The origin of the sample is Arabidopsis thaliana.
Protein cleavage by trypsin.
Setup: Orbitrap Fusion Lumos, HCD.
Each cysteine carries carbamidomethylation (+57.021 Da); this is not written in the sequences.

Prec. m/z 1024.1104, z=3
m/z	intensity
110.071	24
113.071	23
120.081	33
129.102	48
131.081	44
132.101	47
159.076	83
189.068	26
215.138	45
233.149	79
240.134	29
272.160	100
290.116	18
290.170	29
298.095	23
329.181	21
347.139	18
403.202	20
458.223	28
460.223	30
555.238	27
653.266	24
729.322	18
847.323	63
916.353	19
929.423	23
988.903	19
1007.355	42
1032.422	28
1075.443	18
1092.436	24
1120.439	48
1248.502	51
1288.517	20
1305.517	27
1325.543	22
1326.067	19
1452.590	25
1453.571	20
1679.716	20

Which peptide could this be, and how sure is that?
KEAENCDCLQGFQVCHSLGGGTGSGMGTL - 0.99

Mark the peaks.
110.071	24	immonium H
113.071	23	unassigned
120.081	33	immonium F
129.102	48	unassigned
131.081	44	int GT-CO
132.101	47	y1
159.076	83	int GT
189.068	26	int GM
215.138	45	y2-H2O
233.149	79	y2
240.134	29	b2-H2O
272.160	100	y3-H2O
290.116	18	int MGT
290.170	29	y3
298.095	23	int CH
329.181	21	b3
347.139	18	int GMGT
403.202	20	y4-H2O
458.223	28	b4
460.223	30	y5-H2O
555.238	27	b5-NH3
653.266	24	b11 2+
729.322	18	unassigned
847.323	63	b7
916.353	19	unassigned
929.423	23	unassigned
988.903	19	b16 2+
1007.355	42	b8
1032.422	28	b17 2+
1075.443	18	unassigned
1092.436	24	a9
1120.439	48	b9
1248.502	51	b10
1288.517	20	unassigned
1305.517	27	b11
1325.543	22	b25 2+
1326.067	19	unassigned
1452.590	25	b12
1453.571	20	unassigned
1679.716	20	b14

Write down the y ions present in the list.
y1, y2 and y3.